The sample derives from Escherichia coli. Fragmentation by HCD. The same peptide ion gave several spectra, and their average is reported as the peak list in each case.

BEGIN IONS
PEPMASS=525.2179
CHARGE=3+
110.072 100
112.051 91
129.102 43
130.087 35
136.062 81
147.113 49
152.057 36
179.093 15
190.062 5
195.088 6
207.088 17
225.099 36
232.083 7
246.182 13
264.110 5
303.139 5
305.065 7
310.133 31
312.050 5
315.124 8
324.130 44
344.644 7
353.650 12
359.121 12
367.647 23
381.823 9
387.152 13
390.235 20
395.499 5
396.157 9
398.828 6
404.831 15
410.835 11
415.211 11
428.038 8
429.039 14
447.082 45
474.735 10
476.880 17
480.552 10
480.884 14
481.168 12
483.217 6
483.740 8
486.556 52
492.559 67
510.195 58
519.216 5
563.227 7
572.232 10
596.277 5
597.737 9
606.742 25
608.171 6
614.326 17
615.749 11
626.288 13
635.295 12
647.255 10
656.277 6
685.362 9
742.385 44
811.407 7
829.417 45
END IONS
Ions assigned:
y1 +K: 147.113
y2 +V: 246.182
y4 +GS: 390.235
y6 +SH: 614.326
y7 +A: 685.362
y8 +G: 742.385
y9 +S: 829.417
y9++: 415.211
y10++ +H: 483.740
b2 +SH: 225.099
b5 +S(+79.97)TD: 608.171
y1-H2O: 129.102
y1-NH3: 130.087
y9-H2O: 811.407
y10-H2O++: 474.735
y13-H3PO4++: 626.288
b2-H2O: 207.088
b5-H3PO4: 510.195
b6-H3PO4: 647.255
b6-H3PO4++: 324.130
b7-H3PO4++: 367.647
b8-H3PO4++: 396.157
b12-H3PO4++: 572.232
b13-H3PO4++: 615.749
precursor-H3PO4+++: 492.559
precursor-H2O+++: 519.216
HG internal: 195.088
HS(+79.97) internal: 305.065
Imm-H: 110.072
Best hit: SHS(+79.97)TDHSGASHGSVK (prob. 0.55) or SHST(+79.97)DHSGASHGSVK (prob. 0.30) or S(+79.97)HSTDHSGASHGSVK (prob. 0.10)
Protein: Cytochrome bo(3) ubiquinol oxidase subunit 4 (cyoD, P0ABJ6)
Organism: Escherichia coli